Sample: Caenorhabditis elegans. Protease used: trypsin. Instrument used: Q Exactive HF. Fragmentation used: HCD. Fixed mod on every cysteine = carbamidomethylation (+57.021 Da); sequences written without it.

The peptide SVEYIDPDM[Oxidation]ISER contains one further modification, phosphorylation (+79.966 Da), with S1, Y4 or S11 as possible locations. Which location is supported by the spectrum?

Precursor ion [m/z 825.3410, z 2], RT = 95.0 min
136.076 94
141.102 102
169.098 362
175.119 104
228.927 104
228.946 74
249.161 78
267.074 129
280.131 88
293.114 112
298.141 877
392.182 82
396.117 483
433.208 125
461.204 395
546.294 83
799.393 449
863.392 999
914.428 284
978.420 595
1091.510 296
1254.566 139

Agreement with b2+ at 267.074, b3+ at 396.117 and y10+ at 1254.566 is found for S1 but not for Y4. It is S1, and not S11, that fits b3+ at 396.117, y7+ at 863.392 and y8+ at 978.420. The peptide is S[Phospho]VEYIDPDM[Oxidation]ISER; the site is S1.

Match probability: 99%
Peaks accounted for: imm(Y) (136.08), b2-H3PO4+ (169.10), y1+ (175.12), b2+ (267.07), internal-EY (293.11), b3-H3PO4+ (298.14), internal-VEY (392.18), b3+ (396.12), b4-H3PO4+ (461.20), y7-CH4SO+ (799.39), y7+ (863.39), y8+ (978.42), y9+ (1091.51), y10+ (1254.57)